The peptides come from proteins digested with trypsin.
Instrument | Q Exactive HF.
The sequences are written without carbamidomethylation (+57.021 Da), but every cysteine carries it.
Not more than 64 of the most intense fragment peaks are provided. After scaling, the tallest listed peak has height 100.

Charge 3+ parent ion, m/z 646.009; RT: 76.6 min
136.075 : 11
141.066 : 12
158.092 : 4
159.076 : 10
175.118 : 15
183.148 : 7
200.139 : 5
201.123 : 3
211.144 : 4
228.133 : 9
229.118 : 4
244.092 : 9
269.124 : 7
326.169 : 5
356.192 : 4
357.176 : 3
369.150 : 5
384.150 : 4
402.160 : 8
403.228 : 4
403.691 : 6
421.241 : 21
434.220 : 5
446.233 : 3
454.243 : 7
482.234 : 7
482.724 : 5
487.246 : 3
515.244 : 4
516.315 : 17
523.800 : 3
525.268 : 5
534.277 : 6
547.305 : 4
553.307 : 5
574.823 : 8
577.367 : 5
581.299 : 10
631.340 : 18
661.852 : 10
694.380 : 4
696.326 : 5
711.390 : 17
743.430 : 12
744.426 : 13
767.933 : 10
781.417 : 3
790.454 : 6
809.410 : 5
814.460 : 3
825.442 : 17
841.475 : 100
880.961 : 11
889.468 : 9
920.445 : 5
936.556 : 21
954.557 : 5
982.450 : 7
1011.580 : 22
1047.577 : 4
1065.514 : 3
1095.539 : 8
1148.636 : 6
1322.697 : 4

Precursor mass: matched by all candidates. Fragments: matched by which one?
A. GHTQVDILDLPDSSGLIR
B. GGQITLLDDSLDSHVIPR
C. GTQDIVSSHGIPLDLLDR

Choice C (GTQDIVSSHGIPLDLLDR). Count of matched b and y ions: 1 for A, 2 for B and 22 for C.

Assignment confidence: firm
Peak labels: 141.066: b2-H2O; 158.092: y1-NH3; 159.076: b2; 175.118: y1; 183.148: internal IP-CO; 201.123: internal DI-CO; 211.144: internal IP; 229.118: internal DI; 244.092: internal QD; 269.124: b3-H2O; 326.169: internal PLD; 357.176: internal QDI; 369.150: internal SSHG; 384.150: b4-H2O; 402.160: b4; 403.228: y3; 421.241: y7²⁺; 482.724: b10-H2O²⁺; 487.246: a5; 515.244: b5; 516.315: y4; 574.823: y10²⁺; 631.340: y5; 661.852: y12²⁺; 711.390: y13²⁺; 744.426: y6; 767.933: y14²⁺; 825.442: y15²⁺; 841.475: y7; 880.961: y16-NH3²⁺; 889.468: y16²⁺; 936.556: y8-H2O; 954.557: y8; 982.450: b10; 1011.580: y9; 1095.539: b11; 1148.636: y10; 1322.697: y12